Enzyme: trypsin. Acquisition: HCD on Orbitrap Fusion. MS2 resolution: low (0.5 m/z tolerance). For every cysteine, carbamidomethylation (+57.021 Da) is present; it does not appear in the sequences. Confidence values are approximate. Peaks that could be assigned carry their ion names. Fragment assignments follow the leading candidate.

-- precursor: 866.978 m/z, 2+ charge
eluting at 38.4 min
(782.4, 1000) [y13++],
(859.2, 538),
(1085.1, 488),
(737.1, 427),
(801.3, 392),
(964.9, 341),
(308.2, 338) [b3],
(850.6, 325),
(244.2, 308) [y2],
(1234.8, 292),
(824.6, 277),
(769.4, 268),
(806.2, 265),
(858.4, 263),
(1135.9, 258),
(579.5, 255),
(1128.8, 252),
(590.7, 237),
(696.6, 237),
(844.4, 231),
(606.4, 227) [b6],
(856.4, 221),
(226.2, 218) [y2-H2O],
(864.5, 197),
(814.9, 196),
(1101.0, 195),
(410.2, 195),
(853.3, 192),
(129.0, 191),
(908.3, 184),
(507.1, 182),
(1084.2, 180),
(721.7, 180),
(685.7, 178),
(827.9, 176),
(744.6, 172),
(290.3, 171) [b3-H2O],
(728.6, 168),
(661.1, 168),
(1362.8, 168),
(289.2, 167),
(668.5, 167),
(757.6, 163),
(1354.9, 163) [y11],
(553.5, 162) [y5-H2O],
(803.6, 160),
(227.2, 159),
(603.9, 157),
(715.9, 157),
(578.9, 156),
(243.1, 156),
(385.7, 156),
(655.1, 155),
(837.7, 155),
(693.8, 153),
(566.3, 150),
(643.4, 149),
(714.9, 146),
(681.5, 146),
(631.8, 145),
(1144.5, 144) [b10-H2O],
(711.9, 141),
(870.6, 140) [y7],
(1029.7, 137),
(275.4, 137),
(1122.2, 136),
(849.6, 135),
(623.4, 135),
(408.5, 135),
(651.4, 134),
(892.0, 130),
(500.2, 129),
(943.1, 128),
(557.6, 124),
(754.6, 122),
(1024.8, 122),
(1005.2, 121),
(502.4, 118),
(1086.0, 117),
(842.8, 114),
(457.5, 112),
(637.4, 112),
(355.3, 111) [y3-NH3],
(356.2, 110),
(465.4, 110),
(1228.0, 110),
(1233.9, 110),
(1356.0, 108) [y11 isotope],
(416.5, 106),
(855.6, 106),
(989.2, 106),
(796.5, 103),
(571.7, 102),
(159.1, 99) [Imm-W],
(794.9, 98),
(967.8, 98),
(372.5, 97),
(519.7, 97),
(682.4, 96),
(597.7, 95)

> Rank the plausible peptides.
1. VAHAQVEQWLAKQPK | 99%

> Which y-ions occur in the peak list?
y2, y7, y11 and y13.

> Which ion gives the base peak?
The signal at m/z 782.4 is annotated y13++: the last 13 residues (HAQVEQWLAKQPK), charge 2+.

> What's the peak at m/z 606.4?
The m/z 606.4 peak is b6, meaning the first 6 residues (VAHAQV), charge 1+.

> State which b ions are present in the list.
b3 and b6.